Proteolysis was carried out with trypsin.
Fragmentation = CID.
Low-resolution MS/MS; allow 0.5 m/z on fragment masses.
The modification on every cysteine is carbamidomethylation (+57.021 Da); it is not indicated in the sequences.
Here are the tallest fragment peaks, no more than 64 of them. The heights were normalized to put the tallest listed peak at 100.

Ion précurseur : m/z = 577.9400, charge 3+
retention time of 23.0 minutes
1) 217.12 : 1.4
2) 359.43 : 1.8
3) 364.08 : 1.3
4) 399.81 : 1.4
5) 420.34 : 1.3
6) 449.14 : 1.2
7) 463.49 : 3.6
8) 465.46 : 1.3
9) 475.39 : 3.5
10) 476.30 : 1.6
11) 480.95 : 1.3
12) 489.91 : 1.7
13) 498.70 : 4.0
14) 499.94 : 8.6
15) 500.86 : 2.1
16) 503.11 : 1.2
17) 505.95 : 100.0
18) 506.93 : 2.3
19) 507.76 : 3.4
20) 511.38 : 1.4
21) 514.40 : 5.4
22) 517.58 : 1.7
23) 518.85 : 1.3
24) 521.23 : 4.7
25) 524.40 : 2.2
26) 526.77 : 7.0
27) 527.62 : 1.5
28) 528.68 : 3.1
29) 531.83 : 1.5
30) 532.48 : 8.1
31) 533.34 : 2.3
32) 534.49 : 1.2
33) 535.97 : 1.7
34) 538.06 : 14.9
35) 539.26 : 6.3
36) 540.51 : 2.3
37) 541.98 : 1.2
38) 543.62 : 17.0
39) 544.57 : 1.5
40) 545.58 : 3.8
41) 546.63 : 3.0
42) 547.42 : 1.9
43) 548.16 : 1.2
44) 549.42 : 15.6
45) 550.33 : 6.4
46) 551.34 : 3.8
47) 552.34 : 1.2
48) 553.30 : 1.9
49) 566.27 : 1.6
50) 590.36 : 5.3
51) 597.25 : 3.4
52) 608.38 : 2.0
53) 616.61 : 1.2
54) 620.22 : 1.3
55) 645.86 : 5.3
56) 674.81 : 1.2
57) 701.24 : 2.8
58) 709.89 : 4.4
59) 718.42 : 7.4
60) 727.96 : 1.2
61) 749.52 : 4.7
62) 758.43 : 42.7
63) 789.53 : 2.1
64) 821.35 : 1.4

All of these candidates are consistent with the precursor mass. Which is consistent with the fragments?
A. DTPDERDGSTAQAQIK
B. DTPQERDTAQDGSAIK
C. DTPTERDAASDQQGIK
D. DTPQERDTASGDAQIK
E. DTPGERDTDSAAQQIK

B, namely DTPQERDTAQDGSAIK. A count of matched b and y ions gives 4 for A, 13 for B, 4 for C, 11 for D and 9 for E.

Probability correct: 0.99
Peaks accounted for: 475.39 [y5], 590.36 [y6], 718.42 [y7], 789.53 [y8], 645.86 [y12^2], 709.89 [y13^2], 758.43 [y14^2], 505.95 [y14^3], 507.76 [b9^2]